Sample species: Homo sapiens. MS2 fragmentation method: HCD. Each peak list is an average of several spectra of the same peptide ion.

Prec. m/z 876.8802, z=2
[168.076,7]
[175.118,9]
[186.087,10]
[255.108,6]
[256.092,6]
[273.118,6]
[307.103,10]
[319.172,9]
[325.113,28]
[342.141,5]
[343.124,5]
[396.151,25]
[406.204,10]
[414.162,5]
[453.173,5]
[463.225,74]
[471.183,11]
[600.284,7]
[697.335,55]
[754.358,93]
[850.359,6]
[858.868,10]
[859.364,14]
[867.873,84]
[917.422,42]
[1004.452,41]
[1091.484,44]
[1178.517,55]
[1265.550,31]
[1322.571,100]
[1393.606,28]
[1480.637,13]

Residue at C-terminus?
Arginine, written R.

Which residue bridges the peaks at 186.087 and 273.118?
A gap of 87.031 fits serine (S), residue mass 87.032.

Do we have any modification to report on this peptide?
No, nothing to report.

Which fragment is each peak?
m/z 175.118: y1
m/z 319.172: y3
m/z 406.204: y4
m/z 463.225: y5
m/z 600.284: y6
m/z 697.335: y7
m/z 754.358: y8
m/z 917.422: y9
m/z 1004.452: y10
m/z 1091.484: y11
m/z 1178.517: y12
m/z 1265.550: y13
m/z 1322.571: y14
m/z 1393.606: y15
m/z 1480.637: y16
m/z 186.087: b2
m/z 273.118: b3
m/z 168.076: b2-18
m/z 255.108: b3-18
m/z 256.092: b3-17
m/z 342.141: b4-18
m/z 343.124: b4-17
m/z 414.162: b5-17
m/z 471.183: b6-17
m/z 867.873: prec-18^2

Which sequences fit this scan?
QGSSAGSSSSYGPHGSGSR
Reliability: 99%

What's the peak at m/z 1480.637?
The signal at m/z 1480.637 corresponds to y16, namely the last 16 residues (SAGSSSSYGPHGSGSR), charge 1+.

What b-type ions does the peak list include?
b2 and b3.